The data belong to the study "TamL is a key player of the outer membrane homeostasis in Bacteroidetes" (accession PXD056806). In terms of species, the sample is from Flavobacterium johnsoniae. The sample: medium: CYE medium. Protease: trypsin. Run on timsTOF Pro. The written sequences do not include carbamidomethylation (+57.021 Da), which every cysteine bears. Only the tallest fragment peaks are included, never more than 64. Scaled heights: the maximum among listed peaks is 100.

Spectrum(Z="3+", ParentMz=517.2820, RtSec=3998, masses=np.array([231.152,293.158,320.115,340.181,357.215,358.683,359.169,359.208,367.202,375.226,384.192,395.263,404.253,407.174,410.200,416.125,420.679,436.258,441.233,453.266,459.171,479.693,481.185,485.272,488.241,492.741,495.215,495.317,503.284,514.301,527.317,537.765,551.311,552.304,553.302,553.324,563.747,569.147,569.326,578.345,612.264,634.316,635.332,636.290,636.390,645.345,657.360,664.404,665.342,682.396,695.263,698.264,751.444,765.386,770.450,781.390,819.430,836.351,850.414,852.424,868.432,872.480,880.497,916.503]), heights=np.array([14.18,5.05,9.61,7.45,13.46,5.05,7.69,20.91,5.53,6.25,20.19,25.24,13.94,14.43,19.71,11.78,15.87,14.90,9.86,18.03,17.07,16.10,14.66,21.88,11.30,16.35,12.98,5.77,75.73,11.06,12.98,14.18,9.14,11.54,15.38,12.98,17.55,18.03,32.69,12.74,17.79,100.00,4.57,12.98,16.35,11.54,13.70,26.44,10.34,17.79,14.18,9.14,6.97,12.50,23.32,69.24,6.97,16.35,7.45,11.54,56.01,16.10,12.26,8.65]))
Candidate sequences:
* KTPLELSFMQVEK 99%
Formula: C70H116N16O21S
Bonds covered: 6 of 12
Taxon: Flavobacterium johnsoniae
Neutral mass: 1548.824 Da
Identified fragments: 357.215 [y3-H2O] | 375.226 [y3] | 407.174 [int FMQ] | 441.233 [int TPLE] | 485.272 [y4-H2O] | 503.284 [y4] | 551.311 [b5-H2O] | 552.304 [b5-NH3] | 569.326 [b5] | 634.316 [y5] | 664.404 [b6-H2O] | 751.444 [b7-H2O] | 781.390 [y6] | 850.414 [y7-H2O] | 868.432 [y7] | 916.503 [b8]